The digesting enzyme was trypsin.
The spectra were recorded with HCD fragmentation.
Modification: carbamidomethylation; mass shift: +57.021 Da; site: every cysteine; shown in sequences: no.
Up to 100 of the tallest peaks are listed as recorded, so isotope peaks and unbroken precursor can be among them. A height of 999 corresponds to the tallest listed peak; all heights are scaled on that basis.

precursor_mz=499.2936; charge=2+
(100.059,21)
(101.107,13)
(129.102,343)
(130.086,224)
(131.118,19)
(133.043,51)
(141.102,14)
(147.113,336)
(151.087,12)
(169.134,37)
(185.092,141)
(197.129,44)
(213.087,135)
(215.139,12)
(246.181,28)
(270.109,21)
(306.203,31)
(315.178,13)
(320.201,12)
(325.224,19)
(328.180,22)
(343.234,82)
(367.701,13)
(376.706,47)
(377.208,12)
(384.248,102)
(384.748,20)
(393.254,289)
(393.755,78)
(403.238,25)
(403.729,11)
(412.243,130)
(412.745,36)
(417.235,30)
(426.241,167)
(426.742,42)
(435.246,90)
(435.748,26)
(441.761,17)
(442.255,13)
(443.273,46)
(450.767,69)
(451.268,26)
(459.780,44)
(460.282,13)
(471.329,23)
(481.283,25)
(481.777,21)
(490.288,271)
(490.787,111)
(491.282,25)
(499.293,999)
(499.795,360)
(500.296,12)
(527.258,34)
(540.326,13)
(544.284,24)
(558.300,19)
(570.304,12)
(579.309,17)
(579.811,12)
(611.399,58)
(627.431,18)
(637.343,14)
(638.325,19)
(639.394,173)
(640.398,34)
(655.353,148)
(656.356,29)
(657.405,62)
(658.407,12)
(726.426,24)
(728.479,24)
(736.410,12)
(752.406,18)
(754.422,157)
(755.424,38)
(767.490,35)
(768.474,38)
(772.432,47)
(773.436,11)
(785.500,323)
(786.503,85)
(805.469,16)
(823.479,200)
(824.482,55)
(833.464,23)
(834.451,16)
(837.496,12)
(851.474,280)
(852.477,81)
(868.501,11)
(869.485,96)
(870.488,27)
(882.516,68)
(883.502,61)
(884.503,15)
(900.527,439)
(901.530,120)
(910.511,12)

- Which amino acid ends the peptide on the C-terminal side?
  Lysine (K)

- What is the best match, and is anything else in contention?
  PDGTRKPVK
Estimated probability: 0.99
Competing matches: none in contention

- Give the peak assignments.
  101.107 immonium K
129.102 y1-H2O
130.086 y1-NH3
147.113 y1
169.134 int. PV-CO
185.092 a2
197.129 int. PV
213.087 b2
246.181 y2
270.109 b3
315.178 int. GTR
325.224 y3-H2O
328.180 b6(2+)
343.234 y3
367.701 b7-H2O(2+)
376.706 b7(2+)
377.208 b7(2+) M+1
384.248 y7-H2O(2+)
384.748 y7-H2O(2+) M+1
393.254 y7(2+)
393.755 y7(2+) M+1
417.235 b8-H2O(2+)
426.241 b8(2+)
426.742 b8(2+) M+1
441.761 y8-H2O(2+)
442.255 y8-NH3(2+)
443.273 int. GTRK
450.767 y8(2+)
451.268 y8(2+) M+1
471.329 y4
490.288 p-H2O(2+)
490.787 p-H2O(2+) M+1
499.293 p(2+)
499.795 p(2+) M+1
500.296 p(2+) M+2
527.258 b5
627.431 y5
637.343 b6-H2O
638.325 b6-NH3
655.353 b6
656.356 b6 M+1
728.479 y6
752.406 b7
767.490 y7-H2O
768.474 y7-NH3
785.500 y7
786.503 y7 M+1
823.479 a8
824.482 a8 M+1
833.464 b8-H2O
834.451 b8-NH3
851.474 b8
852.477 b8 M+1
882.516 y8-H2O
883.502 y8-NH3
884.503 y8-NH3 M+1
900.527 y8
901.530 y8 M+1